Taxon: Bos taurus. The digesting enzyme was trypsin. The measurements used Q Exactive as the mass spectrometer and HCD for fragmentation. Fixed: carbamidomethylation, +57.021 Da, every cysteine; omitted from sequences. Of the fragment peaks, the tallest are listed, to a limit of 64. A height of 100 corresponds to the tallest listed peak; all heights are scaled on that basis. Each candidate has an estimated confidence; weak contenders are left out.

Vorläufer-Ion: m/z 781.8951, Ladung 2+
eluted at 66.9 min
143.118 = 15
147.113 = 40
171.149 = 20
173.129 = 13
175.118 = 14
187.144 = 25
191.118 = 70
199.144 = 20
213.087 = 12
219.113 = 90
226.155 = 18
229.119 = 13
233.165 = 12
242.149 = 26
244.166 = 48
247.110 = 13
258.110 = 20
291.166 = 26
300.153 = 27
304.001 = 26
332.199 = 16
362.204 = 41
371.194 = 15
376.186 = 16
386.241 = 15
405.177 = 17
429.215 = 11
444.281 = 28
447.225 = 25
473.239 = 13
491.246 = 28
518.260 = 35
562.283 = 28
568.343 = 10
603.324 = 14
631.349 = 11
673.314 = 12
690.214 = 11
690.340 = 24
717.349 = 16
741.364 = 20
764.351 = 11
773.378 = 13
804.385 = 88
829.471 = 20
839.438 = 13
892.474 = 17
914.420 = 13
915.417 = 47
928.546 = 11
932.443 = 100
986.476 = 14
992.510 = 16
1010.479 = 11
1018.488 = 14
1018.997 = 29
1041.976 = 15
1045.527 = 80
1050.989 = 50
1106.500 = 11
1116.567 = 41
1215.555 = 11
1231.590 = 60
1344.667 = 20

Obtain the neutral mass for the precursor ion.
Evaluating 2 × (m/z − 1.00728) gives 1561.776 Da.

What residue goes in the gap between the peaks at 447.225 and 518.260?
A difference of 71.035 is observed; it matches alanine (A), residue mass 71.037.

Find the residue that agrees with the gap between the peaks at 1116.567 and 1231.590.
The separation is 115.023, consistent with aspartate (D) at residue mass 115.027.

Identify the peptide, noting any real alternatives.
AFLDALQNQAEAGSK (0.99)

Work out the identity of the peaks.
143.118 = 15 [unassigned]
147.113 = 40 [y1]
171.149 = 20 [unassigned]
173.129 = 13 [unassigned]
175.118 = 14 [unassigned]
187.144 = 25 [unassigned]
191.118 = 70 [a2]
199.144 = 20 [unassigned]
213.087 = 12 [unassigned]
219.113 = 90 [b2]
226.155 = 18 [unassigned]
229.119 = 13 [LD internal]
233.165 = 12 [unassigned]
242.149 = 26 [LQ internal]
244.166 = 48 [unassigned]
247.110 = 13 [unassigned]
258.110 = 20 [EAG internal]
291.166 = 26 [y3]
300.153 = 27 [LDA internal]
304.001 = 26 [unassigned]
332.199 = 16 [b3]
362.204 = 41 [y4]
371.194 = 15 [unassigned]
376.186 = 16 [FLD internal]
386.241 = 15 [unassigned]
405.177 = 17 [unassigned]
429.215 = 11 [b4-H2O]
444.281 = 28 [unassigned]
447.225 = 25 [b4]
473.239 = 13 [y5-H2O]
491.246 = 28 [y5]
518.260 = 35 [b5]
562.283 = 28 [y6]
568.343 = 10 [unassigned]
603.324 = 14 [unassigned]
631.349 = 11 [b6]
673.314 = 12 [y7-NH3]
690.214 = 11 [unassigned]
690.340 = 24 [y7]
717.349 = 16 [unassigned]
741.364 = 20 [unassigned]
764.351 = 11 [unassigned]
773.378 = 13 [prec-NH3++]
804.385 = 88 [y8]
829.471 = 20 [unassigned]
839.438 = 13 [unassigned]
892.474 = 17 [unassigned]
914.420 = 13 [unassigned]
915.417 = 47 [y9-NH3]
928.546 = 11 [unassigned]
932.443 = 100 [y9]
986.476 = 14 [unassigned]
992.510 = 16 [unassigned]
1010.479 = 11 [unassigned]
1018.488 = 14 [unassigned]
1018.997 = 29 [unassigned]
1041.976 = 15 [unassigned]
1045.527 = 80 [y10]
1050.989 = 50 [unassigned]
1106.500 = 11 [unassigned]
1116.567 = 41 [y11]
1215.555 = 11 [unassigned]
1231.590 = 60 [y12]
1344.667 = 20 [y13]

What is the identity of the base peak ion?
The peak at m/z 932.443 is assigned to y9, which represents the last 9 residues (QNQAEAGSK), charge 1+.

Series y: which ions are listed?
y1, y3, y4, y5, y6, y7, y8, y9, y10, y11, y12 and y13.